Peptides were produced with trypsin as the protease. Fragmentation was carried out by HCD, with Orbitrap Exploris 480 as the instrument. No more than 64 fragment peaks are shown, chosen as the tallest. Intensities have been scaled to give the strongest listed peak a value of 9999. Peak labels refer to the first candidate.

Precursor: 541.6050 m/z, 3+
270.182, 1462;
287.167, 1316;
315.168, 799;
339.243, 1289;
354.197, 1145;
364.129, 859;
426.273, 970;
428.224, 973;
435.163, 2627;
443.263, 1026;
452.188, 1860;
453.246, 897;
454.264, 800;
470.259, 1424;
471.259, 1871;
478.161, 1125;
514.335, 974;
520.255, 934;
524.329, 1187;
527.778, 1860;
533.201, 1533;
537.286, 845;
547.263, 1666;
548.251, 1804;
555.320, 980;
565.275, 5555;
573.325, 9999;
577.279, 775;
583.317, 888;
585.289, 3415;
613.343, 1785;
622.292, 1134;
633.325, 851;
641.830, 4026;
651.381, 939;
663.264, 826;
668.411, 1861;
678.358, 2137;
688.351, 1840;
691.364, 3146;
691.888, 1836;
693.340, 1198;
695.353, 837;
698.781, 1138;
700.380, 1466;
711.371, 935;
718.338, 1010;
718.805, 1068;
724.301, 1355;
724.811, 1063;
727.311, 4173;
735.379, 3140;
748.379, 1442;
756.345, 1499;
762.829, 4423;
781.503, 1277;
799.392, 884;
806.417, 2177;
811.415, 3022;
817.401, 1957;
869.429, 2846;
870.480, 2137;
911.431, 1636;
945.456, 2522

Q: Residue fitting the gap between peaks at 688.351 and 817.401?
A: That is a gap of 129.050, so it matches glutamate (E) (residue mass 129.043).

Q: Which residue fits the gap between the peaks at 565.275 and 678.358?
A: A gap of 113.083 fits leucine or isoleucine (L/I), residue mass 113.084.

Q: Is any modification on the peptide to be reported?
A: No, nothing to report.

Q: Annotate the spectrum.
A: 573.325 -> y5, 287.167 -> y5^2, 688.351 -> y6, 817.401 -> y7, 945.456 -> y9, 452.188 -> b4, 565.275 -> b5, 678.358 -> b6, 735.379 -> b7, 806.417 -> b8, 555.320 -> y5-H2O, 799.392 -> y7-H2O, 364.129 -> b3-NH3, 435.163 -> b4-NH3, 547.263 -> b5-H2O, 548.251 -> b5-NH3, 426.273 -> int(PKLS), 454.264 -> int(DPKL)

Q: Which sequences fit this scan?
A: QHDALLGAEDPKLSE (0.99)